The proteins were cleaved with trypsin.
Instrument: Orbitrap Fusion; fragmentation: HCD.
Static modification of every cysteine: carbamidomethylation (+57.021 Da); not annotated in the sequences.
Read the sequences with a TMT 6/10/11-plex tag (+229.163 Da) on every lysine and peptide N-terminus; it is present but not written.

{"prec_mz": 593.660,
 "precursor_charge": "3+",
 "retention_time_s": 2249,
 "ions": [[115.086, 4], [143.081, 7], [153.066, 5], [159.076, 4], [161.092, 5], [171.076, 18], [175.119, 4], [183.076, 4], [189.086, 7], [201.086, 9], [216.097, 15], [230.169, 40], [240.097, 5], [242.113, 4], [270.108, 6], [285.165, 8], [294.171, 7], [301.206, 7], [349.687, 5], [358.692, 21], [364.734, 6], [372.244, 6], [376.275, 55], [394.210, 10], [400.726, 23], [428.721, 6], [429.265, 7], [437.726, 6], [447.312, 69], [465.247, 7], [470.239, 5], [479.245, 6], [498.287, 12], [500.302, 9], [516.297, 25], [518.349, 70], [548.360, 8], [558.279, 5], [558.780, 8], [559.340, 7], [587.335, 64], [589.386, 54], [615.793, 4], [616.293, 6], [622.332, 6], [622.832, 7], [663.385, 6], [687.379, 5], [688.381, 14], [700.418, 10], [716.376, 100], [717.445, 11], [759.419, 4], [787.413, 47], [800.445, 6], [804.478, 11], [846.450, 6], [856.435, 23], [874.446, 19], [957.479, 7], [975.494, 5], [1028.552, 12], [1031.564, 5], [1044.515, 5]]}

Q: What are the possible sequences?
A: {"AAGSAEASTSQAAAK": "99%"}

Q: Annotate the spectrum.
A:
115.086  internal AA-CO
143.081  internal AA
159.076  internal SA
161.092  internal ST-CO
171.076  internal ST-H2O
183.076  internal AE-H2O
189.086  internal ST
201.086  internal AE
216.097  internal SQ
230.169  intact tag
301.206  b1
372.244  b2
376.275  y1
429.265  b3
447.312  y2
498.287  b4-H2O
516.297  b4
518.349  y3
559.340  a5
587.335  b5
589.386  y4
688.381  a6
700.418  y5-NH3
716.376  b6
717.445  y5
759.419  a7
787.413  b7
804.478  y6
846.450  a8
856.435  b8-H2O
874.446  b8
957.479  b9-H2O
975.494  b9
1044.515  b10-H2O

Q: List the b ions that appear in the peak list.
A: b1, b2, b3, b4, b5, b6, b7, b8 and b9.

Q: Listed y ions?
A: y1, y2, y3, y4, y5 and y6.

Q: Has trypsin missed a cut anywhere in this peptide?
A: The peptide contains none.